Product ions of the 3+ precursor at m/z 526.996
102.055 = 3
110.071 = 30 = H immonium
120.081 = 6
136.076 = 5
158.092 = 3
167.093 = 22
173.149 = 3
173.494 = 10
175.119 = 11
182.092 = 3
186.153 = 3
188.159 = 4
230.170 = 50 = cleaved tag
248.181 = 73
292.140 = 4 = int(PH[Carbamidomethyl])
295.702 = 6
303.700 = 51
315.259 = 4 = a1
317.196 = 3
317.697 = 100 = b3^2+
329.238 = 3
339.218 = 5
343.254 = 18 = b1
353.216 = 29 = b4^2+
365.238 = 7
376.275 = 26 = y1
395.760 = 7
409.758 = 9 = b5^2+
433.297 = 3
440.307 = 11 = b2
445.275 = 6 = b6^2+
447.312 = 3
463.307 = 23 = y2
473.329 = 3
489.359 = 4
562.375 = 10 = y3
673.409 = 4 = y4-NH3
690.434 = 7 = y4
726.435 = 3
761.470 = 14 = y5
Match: [TMT6plex]-IPH[Carbamidomethyl]AIAQVSK[TMT6plex]
Reliability: fairly confident
PTMs: a TMT 6/10/11-plex tag on the N-terminus, carbamidomethylation on H3 and a TMT 6/10/11-plex tag on K10; Chemical formula: C66[13C]8H125N17[15N]2O18; Theoretical neutral mass: 1577.9659 Da; Share of listed intensity explained: 58%; Bonds covered: 9 of 9; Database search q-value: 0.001

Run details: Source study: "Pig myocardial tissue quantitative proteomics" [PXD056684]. The specimen is from Sus scrofa domesticus. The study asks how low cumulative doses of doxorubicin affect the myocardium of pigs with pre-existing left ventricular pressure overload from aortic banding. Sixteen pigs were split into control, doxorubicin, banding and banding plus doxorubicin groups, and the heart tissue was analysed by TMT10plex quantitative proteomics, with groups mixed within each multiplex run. Sample conditions: strain: Large White; material: myocardial tissue. Enzyme: trypsin. Instrument: Orbitrap Fusion (fragmentation by HCD).